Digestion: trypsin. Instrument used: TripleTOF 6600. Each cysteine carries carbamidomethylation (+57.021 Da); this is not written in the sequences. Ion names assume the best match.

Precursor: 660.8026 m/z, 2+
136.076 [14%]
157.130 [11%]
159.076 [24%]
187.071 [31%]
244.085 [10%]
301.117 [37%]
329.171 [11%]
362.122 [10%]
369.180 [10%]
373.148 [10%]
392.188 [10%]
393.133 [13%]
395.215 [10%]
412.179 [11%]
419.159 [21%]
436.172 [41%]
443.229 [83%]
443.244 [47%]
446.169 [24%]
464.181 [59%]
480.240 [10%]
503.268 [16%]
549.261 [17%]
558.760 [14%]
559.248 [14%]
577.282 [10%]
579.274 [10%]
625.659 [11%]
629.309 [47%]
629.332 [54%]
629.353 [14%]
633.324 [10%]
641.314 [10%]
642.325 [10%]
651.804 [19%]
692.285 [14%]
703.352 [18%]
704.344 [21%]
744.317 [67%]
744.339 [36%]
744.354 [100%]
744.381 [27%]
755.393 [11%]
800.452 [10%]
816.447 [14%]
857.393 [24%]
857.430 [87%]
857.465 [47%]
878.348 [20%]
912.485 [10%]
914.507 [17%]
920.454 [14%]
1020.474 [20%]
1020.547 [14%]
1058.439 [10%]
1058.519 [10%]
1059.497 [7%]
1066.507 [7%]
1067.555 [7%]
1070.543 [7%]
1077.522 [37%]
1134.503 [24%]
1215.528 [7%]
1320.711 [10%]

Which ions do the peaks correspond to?
y4 443.229
y5 629.309
y6 744.339
y7 857.430
y8 1020.474
y9 1077.522
b2 187.071
b4 301.117
b5 464.181
b7 692.285
y9-H2O 1059.497
y10-H2O^2 558.760
b5-H2O 446.169
b6-H2O 559.248
a2 159.076
precursor-H2O^2 651.804
imm Y 136.076

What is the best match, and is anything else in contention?
DAGGYIDWPNGR 0.99